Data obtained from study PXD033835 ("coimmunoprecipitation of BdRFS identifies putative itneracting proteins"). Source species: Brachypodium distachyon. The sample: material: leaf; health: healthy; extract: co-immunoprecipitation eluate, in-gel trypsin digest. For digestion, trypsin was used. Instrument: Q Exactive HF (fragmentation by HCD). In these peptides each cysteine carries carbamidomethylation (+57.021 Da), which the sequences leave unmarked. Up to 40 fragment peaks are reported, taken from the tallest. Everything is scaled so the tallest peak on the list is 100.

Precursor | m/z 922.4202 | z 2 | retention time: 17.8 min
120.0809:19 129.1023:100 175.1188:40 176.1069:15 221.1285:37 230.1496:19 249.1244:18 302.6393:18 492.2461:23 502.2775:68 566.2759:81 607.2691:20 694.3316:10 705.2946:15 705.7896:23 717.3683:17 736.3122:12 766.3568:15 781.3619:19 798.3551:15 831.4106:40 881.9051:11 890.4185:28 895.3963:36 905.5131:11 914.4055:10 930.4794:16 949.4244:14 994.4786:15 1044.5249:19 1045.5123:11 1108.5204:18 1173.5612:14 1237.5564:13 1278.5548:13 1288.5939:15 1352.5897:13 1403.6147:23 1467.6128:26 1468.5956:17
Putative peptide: FTKDDENVNSQPFM(ox)R (very strong)
PTMs: oxidation on M14; Formula: C78H118N22O28S; Calculated mass: 1842.8207 Da; Measured neutral mass: 1842.826 Da; Peptide ends: one end was not made by the enzyme; Order taken from the database: F1-T2, P12-M14
Marked peaks: 120.0809: immonium F | 175.1188: y1 | 221.1285: a2 | 230.1496: int. TK | 249.1244: b2 | 492.2461: b4 | 502.2775: y4-CH4SO | 566.2759: y4 | 607.2691: b5 | 694.3316: y5 | 717.3683: y6-CH4SO | 736.3122: b6 | 766.3568: y13-CH4SO++ | 781.3619: y6 | 798.3551: y13++ | 831.4106: y7-CH4SO | 890.4185: p-CH4SO++ | 895.3963: y7 | 930.4794: y8-CH4SO | 949.4244: b8 | 994.4786: y8 | 1044.5249: y9-CH4SO | 1108.5204: y9 | 1173.5612: y10-CH4SO | 1237.5564: y10 | 1278.5548: b11 | 1288.5939: y11-CH4SO | 1352.5897: y11 | 1403.6147: y12-CH4SO | 1467.6128: y12